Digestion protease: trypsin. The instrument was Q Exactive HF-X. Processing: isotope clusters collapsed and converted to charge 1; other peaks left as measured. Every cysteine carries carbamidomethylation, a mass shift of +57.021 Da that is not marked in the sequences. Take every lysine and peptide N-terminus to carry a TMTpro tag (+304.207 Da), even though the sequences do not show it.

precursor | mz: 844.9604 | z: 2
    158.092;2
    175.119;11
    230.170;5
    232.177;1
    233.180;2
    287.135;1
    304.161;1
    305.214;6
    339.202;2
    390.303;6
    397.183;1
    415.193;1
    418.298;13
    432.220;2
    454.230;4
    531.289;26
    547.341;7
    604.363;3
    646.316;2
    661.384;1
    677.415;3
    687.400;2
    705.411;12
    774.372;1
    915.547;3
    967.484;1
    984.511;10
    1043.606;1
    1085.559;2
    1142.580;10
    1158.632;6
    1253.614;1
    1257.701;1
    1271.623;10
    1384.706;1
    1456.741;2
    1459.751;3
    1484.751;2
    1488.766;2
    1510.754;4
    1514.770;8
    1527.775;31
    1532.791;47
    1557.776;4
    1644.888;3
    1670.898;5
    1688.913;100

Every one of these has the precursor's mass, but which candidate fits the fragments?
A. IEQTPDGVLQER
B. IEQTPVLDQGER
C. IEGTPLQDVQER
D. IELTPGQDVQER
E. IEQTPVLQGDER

Result: C, IEGTPLQDVQER.

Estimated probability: 0.99
Fragment assignments:
ion	m/z
y1-NH3	158.09
y1	175.12
y2-NH3	287.14
y2	304.16
tag ion	305.21
internal PLQ	339.20
a1	390.30
y3-NH3	415.19
b1	418.30
y3	432.22
internal PLQD	454.23
y4	531.29
b2	547.34
b3	604.36
y5	646.32
a4	677.42
b4-H2O	687.40
b4	705.41
y6	774.37
b6	915.55
y8-NH3	967.48
y8	984.51
b7	1043.61
y9	1085.56
y10	1142.58
b8	1158.63
y11-H2O	1253.61
b9	1257.70
y11	1271.62
prec	1688.91